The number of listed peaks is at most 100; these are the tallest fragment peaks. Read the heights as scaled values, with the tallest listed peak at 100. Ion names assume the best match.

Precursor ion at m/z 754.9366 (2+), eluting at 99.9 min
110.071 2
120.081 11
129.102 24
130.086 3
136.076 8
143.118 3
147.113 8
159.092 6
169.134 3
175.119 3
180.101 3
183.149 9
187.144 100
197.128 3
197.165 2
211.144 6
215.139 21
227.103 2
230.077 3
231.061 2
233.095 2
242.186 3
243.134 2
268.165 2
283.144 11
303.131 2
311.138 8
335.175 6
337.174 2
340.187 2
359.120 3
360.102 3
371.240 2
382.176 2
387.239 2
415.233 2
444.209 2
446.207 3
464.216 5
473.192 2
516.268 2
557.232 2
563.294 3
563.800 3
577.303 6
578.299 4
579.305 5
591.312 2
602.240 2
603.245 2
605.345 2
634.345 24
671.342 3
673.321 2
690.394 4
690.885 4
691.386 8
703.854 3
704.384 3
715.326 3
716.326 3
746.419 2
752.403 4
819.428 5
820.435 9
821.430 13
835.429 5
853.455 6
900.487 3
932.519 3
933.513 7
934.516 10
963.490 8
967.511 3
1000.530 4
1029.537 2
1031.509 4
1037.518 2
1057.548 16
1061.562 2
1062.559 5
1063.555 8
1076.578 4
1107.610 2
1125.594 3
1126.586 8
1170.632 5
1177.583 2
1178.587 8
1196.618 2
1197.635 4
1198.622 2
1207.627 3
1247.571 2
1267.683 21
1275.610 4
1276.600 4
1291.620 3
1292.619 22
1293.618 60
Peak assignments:
Imm-F 120.08
y1 175.12
b2 242.19
y3 371.24
y10-17(2+) 577.30
y5 605.35
y11(2+) 634.35
y12(2+) 690.89
precursor-17(2+) 746.42
y6 752.40
y7 853.46
y8 1000.53
y9 1057.55
y10 1170.63
y11 1267.68
Best hit: KLPLGFTFSFPVR, almost certain
Modifications: none
Chemical formula: C75H113N17O16
Calculated mass: 1507.8551 Da
Error: +2.3 ppm
Share of listed intensity explained: 17%
Backbone bonds with an ion: 10 of 12
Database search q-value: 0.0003
Source protein: Hexokinase-4 (Gck, P17712)
Residues: 143-155
Neutral mass: 1507.859 Da
Probably co-isolated: SSQMLQMLESSLR, charge 2, m/z 755.38; its peaks: b3 303.13, y5 591.31, y7 835.43, y8 963.49, y9 1076.58

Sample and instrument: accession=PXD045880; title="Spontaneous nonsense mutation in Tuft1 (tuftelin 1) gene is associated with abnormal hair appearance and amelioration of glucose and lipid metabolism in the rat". The biological source of the sample is Rattus norvegicus. Sample details: strain: BXH6 recombinant inbred; material: liver; genotype: wild type. Digestion was done with trypsin. Acquisition details: instrument Orbitrap Exploris 480, fragmentation HCD.